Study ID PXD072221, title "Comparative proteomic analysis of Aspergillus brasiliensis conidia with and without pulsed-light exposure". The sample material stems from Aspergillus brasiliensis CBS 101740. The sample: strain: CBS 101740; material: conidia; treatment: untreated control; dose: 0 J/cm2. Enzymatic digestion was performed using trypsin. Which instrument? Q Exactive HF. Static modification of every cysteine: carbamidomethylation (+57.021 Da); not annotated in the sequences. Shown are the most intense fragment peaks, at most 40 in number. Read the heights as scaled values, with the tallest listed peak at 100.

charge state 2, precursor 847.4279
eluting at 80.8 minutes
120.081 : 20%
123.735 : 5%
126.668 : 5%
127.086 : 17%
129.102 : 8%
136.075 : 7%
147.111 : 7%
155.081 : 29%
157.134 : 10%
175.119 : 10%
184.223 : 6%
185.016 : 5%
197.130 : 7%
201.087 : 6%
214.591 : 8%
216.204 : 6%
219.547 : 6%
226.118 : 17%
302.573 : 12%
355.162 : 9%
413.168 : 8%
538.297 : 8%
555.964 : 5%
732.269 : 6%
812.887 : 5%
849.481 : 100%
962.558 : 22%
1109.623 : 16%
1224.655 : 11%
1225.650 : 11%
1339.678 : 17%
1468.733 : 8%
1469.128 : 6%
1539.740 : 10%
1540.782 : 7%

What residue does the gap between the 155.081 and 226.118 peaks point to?
Peak-to-peak difference 71.037; matches alanine (A), residue mass 71.037.

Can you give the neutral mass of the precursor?
1692.841 Da, the result of (m/z minus 1.00728) times 2.

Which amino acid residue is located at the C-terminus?
R = arginine.

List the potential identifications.
GPAEDDFLPTLSYLR, 99%

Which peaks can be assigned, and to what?
849.481 -> y7, 155.081 -> b2, 962.558 -> y8, 120.081 -> imm. F, 1339.678 -> y11, 127.086 -> a2, 226.118 -> b3, 1109.623 -> y9, 1225.650 -> y10 iso1, 1224.655 -> y10, 175.119 -> y1, 1539.740 -> y13, 355.162 -> b4, 1468.733 -> y12, 538.297 -> y4, 413.168 -> PAED internal, 136.075 -> imm. Y, 732.269 -> b7, 201.087 -> AE internal

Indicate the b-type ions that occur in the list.
b2, b3, b4 and b7.